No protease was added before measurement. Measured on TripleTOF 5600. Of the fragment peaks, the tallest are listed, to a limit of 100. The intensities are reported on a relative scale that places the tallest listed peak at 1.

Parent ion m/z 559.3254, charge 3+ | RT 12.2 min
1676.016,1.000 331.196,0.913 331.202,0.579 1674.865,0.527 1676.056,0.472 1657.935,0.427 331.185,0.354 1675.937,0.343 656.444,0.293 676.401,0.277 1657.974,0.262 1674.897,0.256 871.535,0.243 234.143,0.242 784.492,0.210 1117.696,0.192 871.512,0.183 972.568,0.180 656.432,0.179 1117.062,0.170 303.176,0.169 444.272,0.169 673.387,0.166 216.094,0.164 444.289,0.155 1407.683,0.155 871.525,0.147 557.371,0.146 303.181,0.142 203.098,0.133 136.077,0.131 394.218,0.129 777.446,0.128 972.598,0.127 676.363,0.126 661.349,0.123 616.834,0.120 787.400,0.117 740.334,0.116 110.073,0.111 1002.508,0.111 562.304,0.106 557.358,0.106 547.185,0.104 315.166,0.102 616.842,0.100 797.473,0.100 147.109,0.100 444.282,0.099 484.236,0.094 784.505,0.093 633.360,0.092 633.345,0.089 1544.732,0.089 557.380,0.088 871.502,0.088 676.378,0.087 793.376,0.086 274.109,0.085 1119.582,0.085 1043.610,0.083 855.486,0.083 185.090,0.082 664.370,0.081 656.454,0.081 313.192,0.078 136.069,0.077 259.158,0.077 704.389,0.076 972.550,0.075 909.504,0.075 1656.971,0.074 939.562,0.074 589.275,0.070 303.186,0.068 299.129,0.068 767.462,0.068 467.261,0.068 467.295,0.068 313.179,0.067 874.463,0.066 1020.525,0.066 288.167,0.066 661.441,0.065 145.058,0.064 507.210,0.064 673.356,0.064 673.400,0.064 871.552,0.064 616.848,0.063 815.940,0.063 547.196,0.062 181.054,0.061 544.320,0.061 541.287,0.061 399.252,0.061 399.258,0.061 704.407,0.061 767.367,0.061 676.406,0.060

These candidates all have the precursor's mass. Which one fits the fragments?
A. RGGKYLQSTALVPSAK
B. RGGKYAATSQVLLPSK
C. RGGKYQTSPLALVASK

B = RGGKYAATSQVLLPSK. Matched fragment ions of the b and y series: 4 for A, 19 for B and 5 for C.

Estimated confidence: 0.99
Assigned peaks: {"y1": 147.109, "y2": 234.143, "y3": 331.196, "y4": 444.282, "y5": 557.371, "y6": 656.432, "y7": 784.492, "y8": 871.525, "y9": 972.568, "y10": 1043.610, "b3^2": 136.077, "b4": 399.252, "b5": 562.304, "b6": 633.345, "b7": 704.389, "b10": 1020.525, "b11": 1119.582, "b12^2": 616.842, "b13^2": 673.387, "y3-H2O": 313.192, "y7-NH3": 767.462, "b8-H2O^2": 394.218, "b9-H2O": 874.463, "b10-H2O": 1002.508, "b13-H2O^2": 664.370, "p": 1675.937, "int. SQV": 315.166}